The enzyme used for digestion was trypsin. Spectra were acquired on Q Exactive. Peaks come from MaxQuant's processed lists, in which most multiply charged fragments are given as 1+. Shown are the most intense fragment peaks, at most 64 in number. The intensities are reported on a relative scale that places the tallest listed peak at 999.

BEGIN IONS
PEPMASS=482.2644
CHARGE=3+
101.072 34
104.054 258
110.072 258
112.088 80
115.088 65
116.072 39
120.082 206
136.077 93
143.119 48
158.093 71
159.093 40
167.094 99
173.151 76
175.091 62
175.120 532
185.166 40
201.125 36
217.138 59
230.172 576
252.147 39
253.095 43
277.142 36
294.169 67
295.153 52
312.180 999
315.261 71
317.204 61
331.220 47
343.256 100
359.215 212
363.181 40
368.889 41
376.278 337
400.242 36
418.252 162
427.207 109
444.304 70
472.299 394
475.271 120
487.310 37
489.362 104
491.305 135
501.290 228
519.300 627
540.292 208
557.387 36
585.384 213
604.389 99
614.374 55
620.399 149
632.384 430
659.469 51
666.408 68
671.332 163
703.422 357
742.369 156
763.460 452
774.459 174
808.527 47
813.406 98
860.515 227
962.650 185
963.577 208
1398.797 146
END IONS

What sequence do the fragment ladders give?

The precursor is at m/z 482.2644, its charge is 3+, and its neutral mass is 1443.771 Da.

The y ladder begins at 19.018 (water plus a proton) and is read from the C-terminus:
y1 175.120: +156.102 = R
y2 312.180: +137.060 = H
y3 427.207: +115.027 = D
y4 540.292: +113.085 = L/I
y5 671.332: +131.040 = M
y6 742.369: +71.037 = A
y7 813.406: +71.037 = A
MH+ exceeds the last y ion by 631.37, corresponding to a gap that this step does not resolve

b ions, from the N-terminus, starting at a proton (1.007):
b1 317.204: +316.197 = S with the terminal +229.16
b2 418.252: +101.048 = T
b3 519.300: +101.048 = T
b4 632.384: +113.084 = L/I
b5 703.422: +71.038 = A
b6 774.459: +71.037 = A

Spectrum assigned to [TMT6plex]-STTLAAMLDHR (calc. 1443.771 Da). The masses do not tell L from I, so that choice is not read from the ladders.

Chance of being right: 0.99
Annotation: 104.05: imm(M), 110.07: imm(H), 112.09: imm(R-NH3), 158.09: y1-NH3, 175.12: y1, 230.17: whole tag, 253.10: internal DH, 294.17: y2-H2O, 295.15: y2-NH3, 312.18: y2, 317.20: b1, 400.24: b2-H2O, 418.25: b2, 427.21: y3, 491.31: a3, 501.29: b3-H2O, 519.30: b3, 540.29: y4, 604.39: a4, 614.37: b4-H2O, 632.38: b4, 671.33: y5, 703.42: b5, 742.37: y6, 774.46: b6, 813.41: y7